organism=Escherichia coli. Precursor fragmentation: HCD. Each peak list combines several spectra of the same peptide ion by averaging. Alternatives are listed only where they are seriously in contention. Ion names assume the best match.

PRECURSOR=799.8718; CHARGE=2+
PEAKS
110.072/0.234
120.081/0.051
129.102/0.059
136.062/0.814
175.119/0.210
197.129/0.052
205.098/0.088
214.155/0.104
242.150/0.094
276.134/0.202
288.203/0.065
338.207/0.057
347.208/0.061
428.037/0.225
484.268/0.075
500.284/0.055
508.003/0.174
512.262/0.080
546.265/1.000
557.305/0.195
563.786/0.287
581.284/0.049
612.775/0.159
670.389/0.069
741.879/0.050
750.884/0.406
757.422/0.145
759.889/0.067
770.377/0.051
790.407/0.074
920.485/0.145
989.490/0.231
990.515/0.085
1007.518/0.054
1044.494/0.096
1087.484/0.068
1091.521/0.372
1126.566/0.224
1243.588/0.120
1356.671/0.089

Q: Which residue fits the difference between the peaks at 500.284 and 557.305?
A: That is a gap of 57.021, so it matches glycine (G) (residue mass 57.021).

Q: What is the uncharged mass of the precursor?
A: With 1.00728 as the proton mass, (m/z − 1.00728) × 2 = 1597.729 Da.

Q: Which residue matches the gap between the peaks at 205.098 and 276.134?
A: Taking the difference yields 71.036, in agreement with alanine (A), residue mass 71.037.

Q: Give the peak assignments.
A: 175.119 is y1, 500.284 is y4, 557.305 is y5, 670.389 is y6, 757.422 is y7, 920.485 is y8, 1087.484 is y9, 612.775 is y10^2+, 205.098 is b2, 276.134 is b3, 512.262 is b5, 1126.566 is y10-H3PO4, 563.786 is y10-H3PO4^2+, 581.284 is b6-H3PO4, 484.268 is a5, 750.884 is parent-H3PO4^2+, 197.129 is PV internal, 110.072 is Imm-H, 120.081 is Imm-F

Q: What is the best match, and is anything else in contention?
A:
1. FGAVHS[+79.9663]YSIGPVER (99%)

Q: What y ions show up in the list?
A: y1, y4, y5, y6, y7, y8, y9 and y10.